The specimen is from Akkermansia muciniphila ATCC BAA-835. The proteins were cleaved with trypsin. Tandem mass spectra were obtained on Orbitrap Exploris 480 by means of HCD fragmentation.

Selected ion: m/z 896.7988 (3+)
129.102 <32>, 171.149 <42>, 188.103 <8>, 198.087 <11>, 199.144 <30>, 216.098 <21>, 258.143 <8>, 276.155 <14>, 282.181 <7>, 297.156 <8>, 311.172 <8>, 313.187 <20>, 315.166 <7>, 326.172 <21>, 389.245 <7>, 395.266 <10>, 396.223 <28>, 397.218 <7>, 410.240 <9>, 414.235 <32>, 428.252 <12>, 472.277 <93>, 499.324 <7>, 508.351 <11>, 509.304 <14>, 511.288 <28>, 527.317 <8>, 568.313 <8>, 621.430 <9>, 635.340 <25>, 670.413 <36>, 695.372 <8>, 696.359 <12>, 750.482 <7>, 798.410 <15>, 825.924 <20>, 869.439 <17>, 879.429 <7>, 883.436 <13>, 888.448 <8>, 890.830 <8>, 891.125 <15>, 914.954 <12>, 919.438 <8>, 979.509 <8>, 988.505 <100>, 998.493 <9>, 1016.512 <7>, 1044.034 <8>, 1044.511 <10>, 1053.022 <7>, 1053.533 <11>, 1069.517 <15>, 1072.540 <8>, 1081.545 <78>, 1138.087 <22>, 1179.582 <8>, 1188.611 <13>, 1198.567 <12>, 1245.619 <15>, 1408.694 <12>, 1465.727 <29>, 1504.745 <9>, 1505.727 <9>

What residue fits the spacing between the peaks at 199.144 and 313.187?
Between the peaks lies a gap of 114.043, matching asparagine (N), for which the residue mass is 114.043.

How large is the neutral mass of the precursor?
Mass (neutral) 2687.375 Da, computed as (m/z − 1.00728) × 3.

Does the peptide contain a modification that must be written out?
The answer is no.

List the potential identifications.
VVNTLGEPIDGKGPIEAEAYYPVEK (prob. 99%)

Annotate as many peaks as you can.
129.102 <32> y1-H2O, 171.149 <42> a2, 188.103 <8> int(NT-CO), 198.087 <11> int(NT-H2O), 199.144 <30> b2, 216.098 <21> int(NT), 258.143 <8> y2-H2O, 276.155 <14> y2, 282.181 <7> unknown, 297.156 <8> int(VNT-H2O), 311.172 <8> unknown, 313.187 <20> b3, 315.166 <7> int(VNT), 326.172 <21> int(PID), 389.245 <7> unknown, 395.266 <10> unknown, 396.223 <28> b4-H2O, 397.218 <7> unknown, 410.240 <9> unknown, 414.235 <32> b4, 428.252 <12> int(VNTL), 472.277 <93> y4, 499.324 <7> a5, 508.351 <11> unknown, 509.304 <14> b5-H2O, 511.288 <28> int(PIDGK), 527.317 <8> b5, 568.313 <8> int(PIDGKG), 621.430 <9> unknown, 635.340 <25> y5, 670.413 <36> unknown, 695.372 <8> b7-H2O, 696.359 <12> b7-NH3, 750.482 <7> unknown, 798.410 <15> y6, 825.924 <20> y15^2, 869.439 <17> y7, 879.429 <7> unknown, 883.436 <13> y16^2, 888.448 <8> unknown, 890.830 <8> unknown, 891.125 <15> precursor-NH3^3, 914.954 <12> unknown, 919.438 <8> unknown, 979.509 <8> y18-H2O^2, 988.505 <100> y18^2, 998.493 <9> y8, 1016.512 <7> unknown, 1044.034 <8> y19-H2O^2, 1044.511 <10> y19-NH3^2, 1053.022 <7> y19^2, 1053.533 <11> y19^2 isotope, 1069.517 <15> y9, 1072.540 <8> y20-H2O^2, 1081.545 <78> y20^2, 1138.087 <22> y21^2, 1179.582 <8> y22-H2O^2, 1188.611 <13> y22^2, 1198.567 <12> y10, 1245.619 <15> y23^2, 1408.694 <12> y12, 1465.727 <29> y13, 1504.745 <9> unknown, 1505.727 <9> unknown

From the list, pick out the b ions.
b2, b3, b4 and b5.

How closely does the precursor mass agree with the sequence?
Error +1.9 ppm vs. calculated m/z 896.7971.

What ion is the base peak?
The peak at m/z 988.505 belongs to y18^2, i.e. the last 18 residues (PIDGKGPIEAEAYYPVEK), charge 2+.

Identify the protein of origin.
ATP synthase subunit alpha (atpA, B2UNX6), residues 103 to 127.